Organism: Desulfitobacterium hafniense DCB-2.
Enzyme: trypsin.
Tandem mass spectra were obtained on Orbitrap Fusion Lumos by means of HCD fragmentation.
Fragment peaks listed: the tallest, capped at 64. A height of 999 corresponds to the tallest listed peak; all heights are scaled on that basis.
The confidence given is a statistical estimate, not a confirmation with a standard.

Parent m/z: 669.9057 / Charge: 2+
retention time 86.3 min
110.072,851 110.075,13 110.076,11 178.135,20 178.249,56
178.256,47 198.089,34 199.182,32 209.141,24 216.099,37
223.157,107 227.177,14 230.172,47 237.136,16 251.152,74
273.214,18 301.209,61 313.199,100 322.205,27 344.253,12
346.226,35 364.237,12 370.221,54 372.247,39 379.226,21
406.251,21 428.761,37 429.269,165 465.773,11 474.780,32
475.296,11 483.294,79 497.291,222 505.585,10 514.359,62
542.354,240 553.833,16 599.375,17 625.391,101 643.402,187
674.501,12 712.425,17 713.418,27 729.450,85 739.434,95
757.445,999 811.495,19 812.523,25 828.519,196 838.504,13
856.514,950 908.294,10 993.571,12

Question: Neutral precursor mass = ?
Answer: Subtract 1.00728 from the m/z and multiply the result by 2: 1337.797 Da.

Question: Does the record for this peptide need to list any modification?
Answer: Modified: yes (a TMT 6/10/11-plex tag on the N-terminus).

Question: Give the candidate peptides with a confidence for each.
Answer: (tmt)-AAGITNVHIIT (confident)

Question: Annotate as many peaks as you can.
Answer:
mz,ion
483.29,y4
301.21,b1
372.25,b2
429.27,b3
542.35,b4
643.40,b5
757.45,b6
856.51,b7
993.57,b8
497.29,b8 2+
553.83,b9 2+
625.39,b5-H2O
739.43,b6-H2O
838.50,b7-H2O
273.21,a1
344.25,a2
514.36,a4
729.45,a6
828.52,a7
198.09,internal TN-H2O
199.18,internal II-CO
209.14,internal VH-CO
216.10,internal TN
223.16,internal HI-CO
227.18,internal II
237.14,internal VH
251.15,internal HI
364.24,internal HII
110.07,H immonium
230.17,whole tag